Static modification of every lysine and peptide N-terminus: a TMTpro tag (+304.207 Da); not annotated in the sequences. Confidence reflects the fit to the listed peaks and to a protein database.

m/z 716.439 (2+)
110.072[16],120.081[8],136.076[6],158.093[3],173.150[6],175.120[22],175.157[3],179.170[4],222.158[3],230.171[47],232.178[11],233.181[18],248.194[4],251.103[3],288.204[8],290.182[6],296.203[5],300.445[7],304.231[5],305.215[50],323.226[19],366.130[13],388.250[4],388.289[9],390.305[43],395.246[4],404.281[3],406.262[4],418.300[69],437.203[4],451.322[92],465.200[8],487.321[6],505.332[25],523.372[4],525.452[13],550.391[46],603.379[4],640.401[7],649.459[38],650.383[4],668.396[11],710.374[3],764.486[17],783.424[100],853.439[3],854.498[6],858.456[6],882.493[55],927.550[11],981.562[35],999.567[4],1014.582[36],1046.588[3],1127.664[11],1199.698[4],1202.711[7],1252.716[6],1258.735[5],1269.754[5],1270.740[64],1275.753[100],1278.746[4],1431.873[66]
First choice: ISYDVVK [99%]
Modified residues: only the fixed ones
Chemical formula: C54[13C]14H112N10[15N]4O18
Monoisotopic mass: 1430.8630 Da
Share of listed intensity explained: 61%
Backbone bonds with an ion: 6 of 6
Organism: Homo sapiens
Precursor neutral mass: 1430.863 Da
Residues the ladder does not order: none
Fragment ions:
m/z 451.322: y1
m/z 550.391: y2
m/z 649.459: y3
m/z 764.486: y4
m/z 927.550: y5
m/z 1014.582: y6
m/z 418.300: b1
m/z 505.332: b2
m/z 668.396: b3
m/z 783.424: b4
m/z 882.493: b5
m/z 981.562: b6
m/z 487.321: b2-H2O
m/z 650.383: b3-H2O
m/z 390.305: a1
m/z 640.401: a3
m/z 854.498: a5
m/z 1431.873: precursor
m/z 251.103: internal SY
m/z 366.130: internal SYD
m/z 465.200: internal SYDV
m/z 136.076: imm(Y)
m/z 305.215: tag ion

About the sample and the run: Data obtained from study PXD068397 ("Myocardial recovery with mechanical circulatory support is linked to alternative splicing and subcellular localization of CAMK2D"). Sample from Homo sapiens. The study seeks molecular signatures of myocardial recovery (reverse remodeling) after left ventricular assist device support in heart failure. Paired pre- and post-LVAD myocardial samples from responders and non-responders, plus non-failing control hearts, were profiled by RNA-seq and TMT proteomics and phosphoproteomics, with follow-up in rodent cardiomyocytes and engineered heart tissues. Heart tissue reduced/alkylated (TCEP, chloroacetamide), SP3 Lys-C/trypsin digestion, TiO2 then Fe-NTA phosphopeptide enrichment, TMTpro labelling, high-pH reversed-phase fractionation into 12 fractions, nanoLC C18 on Q Exactive HF-X, DDA top15 HCD. Proteins were cut into peptides with trypsin. Mass spectrometer: Q Exactive HF-X. Multiply charged fragments may be listed at their singly charged m/z, since the data were charge-deconvoluted.